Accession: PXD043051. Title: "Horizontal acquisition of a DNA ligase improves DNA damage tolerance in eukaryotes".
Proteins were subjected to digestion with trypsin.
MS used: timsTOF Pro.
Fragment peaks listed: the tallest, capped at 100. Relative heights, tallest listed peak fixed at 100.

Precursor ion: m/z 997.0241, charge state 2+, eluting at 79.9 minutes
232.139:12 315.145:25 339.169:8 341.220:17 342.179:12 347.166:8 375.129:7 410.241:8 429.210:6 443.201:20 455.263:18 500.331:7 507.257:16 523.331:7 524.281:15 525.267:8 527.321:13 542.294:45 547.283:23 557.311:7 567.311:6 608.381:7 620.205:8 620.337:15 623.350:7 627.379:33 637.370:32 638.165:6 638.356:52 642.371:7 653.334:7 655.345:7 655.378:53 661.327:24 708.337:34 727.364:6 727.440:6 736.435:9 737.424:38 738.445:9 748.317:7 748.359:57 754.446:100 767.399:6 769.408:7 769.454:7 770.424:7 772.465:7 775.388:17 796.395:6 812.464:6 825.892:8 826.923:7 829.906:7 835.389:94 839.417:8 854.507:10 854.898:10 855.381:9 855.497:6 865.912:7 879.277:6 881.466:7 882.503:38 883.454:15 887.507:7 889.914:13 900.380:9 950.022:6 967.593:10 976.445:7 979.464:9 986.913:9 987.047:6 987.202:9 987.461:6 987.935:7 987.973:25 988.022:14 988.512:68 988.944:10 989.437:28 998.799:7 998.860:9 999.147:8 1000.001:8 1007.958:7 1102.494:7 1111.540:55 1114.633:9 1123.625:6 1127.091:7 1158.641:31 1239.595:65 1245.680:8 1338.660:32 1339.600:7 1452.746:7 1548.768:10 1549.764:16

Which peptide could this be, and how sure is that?
AGVINSLVQIYSSNSLDGR
Reliability: confident, 99%

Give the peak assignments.
mz,ion
232.139,y2
341.220,b4
347.166,y3
455.263,b5
524.281,b6-H2O
525.267,b6-NH3
542.294,b6
547.283,y5
627.379,a7
637.370,b7-H2O
638.356,b7-NH3
655.378,b7
661.327,y6
736.435,b8-H2O
737.424,b8-NH3
748.359,y7
754.446,b8
826.923,y15²⁺
835.389,y8
854.507,a9
882.503,b9
883.454,y16²⁺
988.022,precursor-H2O²⁺
988.512,precursor-NH3²⁺
1111.540,y10
1158.641,b11
1239.595,y11
1245.680,b12
1338.660,y12

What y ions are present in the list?
y2, y3, y5, y6, y7, y8, y10, y11, y12, y15 and y16.

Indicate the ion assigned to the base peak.
Ion: b8. m/z: 754.446. Corresponds to the first 8 residues (AGVINSLV), charge 1+.

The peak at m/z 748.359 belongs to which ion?
m/z 748.359 is identified as y7, representing the last 7 residues (SNSLDGR), charge 1+.